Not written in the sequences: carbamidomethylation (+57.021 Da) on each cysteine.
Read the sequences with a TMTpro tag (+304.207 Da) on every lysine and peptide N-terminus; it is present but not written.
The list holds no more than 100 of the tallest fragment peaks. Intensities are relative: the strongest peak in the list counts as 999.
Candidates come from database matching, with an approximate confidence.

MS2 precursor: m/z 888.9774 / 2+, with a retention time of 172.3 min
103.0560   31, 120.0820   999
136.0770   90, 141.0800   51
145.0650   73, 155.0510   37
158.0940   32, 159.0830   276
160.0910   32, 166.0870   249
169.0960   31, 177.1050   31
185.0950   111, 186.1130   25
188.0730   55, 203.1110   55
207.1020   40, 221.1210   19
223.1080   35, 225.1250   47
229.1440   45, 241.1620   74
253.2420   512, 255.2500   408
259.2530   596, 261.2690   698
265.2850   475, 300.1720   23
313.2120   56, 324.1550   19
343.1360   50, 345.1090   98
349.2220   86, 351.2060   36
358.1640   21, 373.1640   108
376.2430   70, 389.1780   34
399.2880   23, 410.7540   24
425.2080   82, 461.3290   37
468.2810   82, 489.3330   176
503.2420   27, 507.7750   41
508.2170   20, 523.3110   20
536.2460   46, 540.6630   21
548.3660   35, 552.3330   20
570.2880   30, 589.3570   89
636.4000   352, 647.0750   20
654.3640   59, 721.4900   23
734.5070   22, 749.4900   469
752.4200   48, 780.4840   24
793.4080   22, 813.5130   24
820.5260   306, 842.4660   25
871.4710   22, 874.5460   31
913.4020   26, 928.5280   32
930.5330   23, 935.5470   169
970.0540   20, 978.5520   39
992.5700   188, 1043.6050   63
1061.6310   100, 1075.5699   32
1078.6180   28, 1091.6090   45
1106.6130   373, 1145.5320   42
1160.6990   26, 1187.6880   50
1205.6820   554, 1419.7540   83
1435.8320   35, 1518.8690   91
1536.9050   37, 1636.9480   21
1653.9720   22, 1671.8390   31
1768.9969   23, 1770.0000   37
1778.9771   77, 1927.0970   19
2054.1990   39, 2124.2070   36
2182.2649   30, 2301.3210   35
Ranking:
1. AIFLADGNVFTTGF | 99%
Precursor error: -0.9 ppm; Intensity explained: 39%; Precursor neutral mass: 1775.940 Da; Cleavage: one end was not made by the enzyme
Peak labels:
- imm. F, 120.0820
- b9, 1205.6820
- b4, 749.4900
- b8, 1106.6130
- b3, 636.4000
- b5, 820.5260
- y1, 166.0870
- b7, 992.5700
- b2, 489.3330
- b6, 935.5470
- y4, 425.2080
- b9-H2O, 1187.6880
- y2, 223.1080
- a8, 1078.6180
- a4, 721.4900
- y3, 324.1550

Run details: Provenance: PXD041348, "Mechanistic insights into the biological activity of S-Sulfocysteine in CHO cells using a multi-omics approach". This one is from Cricetulus griseus. The sample: run type: fraction series; strain: CHO-K1 GS; material: cells; extract: tryptic peptides, high pH reversed-phase fraction; fraction: fraction 1. Enzyme: trypsin. Measured on timsTOF Pro.